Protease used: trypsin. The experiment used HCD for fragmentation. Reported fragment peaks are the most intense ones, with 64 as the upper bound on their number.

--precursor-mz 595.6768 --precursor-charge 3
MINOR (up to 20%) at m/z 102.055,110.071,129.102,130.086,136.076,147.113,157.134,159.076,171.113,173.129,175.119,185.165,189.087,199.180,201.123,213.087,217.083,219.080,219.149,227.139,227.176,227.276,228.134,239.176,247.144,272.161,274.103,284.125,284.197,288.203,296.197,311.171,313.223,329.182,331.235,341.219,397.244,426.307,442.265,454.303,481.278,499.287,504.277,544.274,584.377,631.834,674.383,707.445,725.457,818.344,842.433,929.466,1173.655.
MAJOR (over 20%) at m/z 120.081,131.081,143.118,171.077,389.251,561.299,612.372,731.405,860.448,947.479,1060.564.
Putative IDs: {"SAIGLGLLLSEGIGDTLR": "99%"}
Modified residues: none | Chemical formula: C78H137N21O26 | Monoisotopic mass: 1784.0044 Da | Precursor mass error: +2.4 ppm | Share of listed intensity explained: 74% | Cleavages seen: 16 of 17 | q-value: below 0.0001
Fragment annotation: 102.055 (immonium E) | 131.081 (a2) | 143.118 (internal IG-CO) | 159.076 (b2) | 171.113 (internal IG) | 173.129 (internal LS-CO) | 175.119 (y1) | 189.087 (internal SE-CO) | 199.180 (internal LL-CO) | 201.123 (internal LS) | 217.083 (internal SE) | 227.176 (internal LL) | 228.134 (internal GLG) | 272.161 (b3) | 274.103 (internal SEG) | 284.197 (internal IGL) | 288.203 (y2) | 311.171 (b4-H2O) | 329.182 (b4) | 341.219 (internal IGLG) | 389.251 (y3) | 442.265 (b5) | 481.278 (b6-H2O) | 499.287 (b6) | 504.277 (y4) | 544.274 (y5-NH3) | 561.299 (y5) | 584.377 (a7) | 612.372 (b7) | 674.383 (y6) | 707.445 (b8-H2O) | 725.457 (b8) | 731.405 (y7) | 842.433 (y8-H2O) | 860.448 (y8) | 929.466 (y9-H2O) | 947.479 (y9) | 1060.564 (y10) | 1173.655 (y11)